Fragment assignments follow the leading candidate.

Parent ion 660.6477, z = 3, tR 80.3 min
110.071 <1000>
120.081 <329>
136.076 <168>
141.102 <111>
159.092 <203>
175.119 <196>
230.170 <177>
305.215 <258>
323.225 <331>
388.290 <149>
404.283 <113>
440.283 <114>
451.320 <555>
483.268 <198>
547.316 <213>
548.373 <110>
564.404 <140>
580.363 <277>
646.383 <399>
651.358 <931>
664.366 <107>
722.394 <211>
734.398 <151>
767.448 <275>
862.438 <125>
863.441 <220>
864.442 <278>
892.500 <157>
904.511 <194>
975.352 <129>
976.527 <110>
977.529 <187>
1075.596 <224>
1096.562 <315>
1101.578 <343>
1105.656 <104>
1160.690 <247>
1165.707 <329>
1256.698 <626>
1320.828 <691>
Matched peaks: y1 175.119 | y4 483.268 | y6 651.358 | y7 722.394 | y9 892.500 | b9 975.352 | immonium W 159.092
Leading candidate: MDGW[Oxidation]GGPEELGLAPAPNPR
How sure: 50%
Lower-ranked matches: M[Oxidation]DGWGGPEELGLAPAPNPR 35%; MDGWGGP[Oxidation]EELGLAPAPNPR 5%
Source protein: Shisa family member 7 (Shisa7, D3ZPJ0)
Protein positions: 383-401
Taxon: Rattus norvegicus
Neutral mass: 1978.921 Da

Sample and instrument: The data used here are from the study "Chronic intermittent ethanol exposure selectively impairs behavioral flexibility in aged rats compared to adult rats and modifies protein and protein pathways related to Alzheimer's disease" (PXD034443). The specimen is from Rattus norvegicus. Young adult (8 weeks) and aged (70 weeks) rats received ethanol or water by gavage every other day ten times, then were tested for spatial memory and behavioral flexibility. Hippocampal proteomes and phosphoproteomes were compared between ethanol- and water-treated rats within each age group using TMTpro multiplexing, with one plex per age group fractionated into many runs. Experimental condition: material: hippocampus; time: young adult (8 weeks old at start); tmt mix: ethanol gavage and water gavage rats; fraction: 7. Protein digestion was performed with trypsin. Note that the instrument was Q Exactive HF.